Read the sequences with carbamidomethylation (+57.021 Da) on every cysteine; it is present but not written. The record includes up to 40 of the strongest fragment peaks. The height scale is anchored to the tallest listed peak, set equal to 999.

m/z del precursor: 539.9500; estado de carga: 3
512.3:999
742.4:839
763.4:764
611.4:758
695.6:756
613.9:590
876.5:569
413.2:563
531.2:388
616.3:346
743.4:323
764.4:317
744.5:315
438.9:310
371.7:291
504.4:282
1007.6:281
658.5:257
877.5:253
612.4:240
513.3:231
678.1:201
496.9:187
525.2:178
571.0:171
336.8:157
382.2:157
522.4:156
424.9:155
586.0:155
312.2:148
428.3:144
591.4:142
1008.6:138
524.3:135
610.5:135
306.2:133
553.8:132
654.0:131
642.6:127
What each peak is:
m/z 312.2: y2
m/z 413.2: y3
m/z 512.3: y4
m/z 611.4: y5
m/z 306.2: y5++
m/z 742.4: y6
m/z 371.7: y6++
m/z 616.3: b5
m/z 763.4: b6
m/z 382.2: b6++
m/z 876.5: b7
m/z 438.9: b7++
m/z 1007.6: b8
m/z 504.4: b8++
m/z 553.8: b9++
m/z 654.0: b11++
m/z 428.3: y7++ or a4
m/z 513.3: y4 13C
m/z 612.4: y5 13C
m/z 743.4: y6 13C
m/z 764.4: b6 13C
m/z 877.5: b7 13C
m/z 1008.6: b8 13C
Sequence: RGELCFIMVVTHR
Match confidence: confident, 99%
PTMs: only the fixed ones
Elemental formula: C70H116N22O18S2
Error: +0.1 ppm
Explained intensity: 67%
Backbone bonds with an ion: 7 of 12
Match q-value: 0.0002
Neutral mass: 1616.828 Da
Order not fixed by the main ion series: R1-C5, H12-R13

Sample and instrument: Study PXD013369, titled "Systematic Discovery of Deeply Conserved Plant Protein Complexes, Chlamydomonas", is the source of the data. Taxon: Chlamydomonas reinhardtii. Sample conditions: run type: fraction series; strain: UTEX 2337 (cell wall-less); material: whole cells; extract: nuclear extract (CelLytic PN kit); method: size exclusion fractionation (BioSep-SEC-s4000), Orbitrap Fusion; fraction: 27. Proteolysis: trypsin. Fragment tolerance: 0.5 m/z.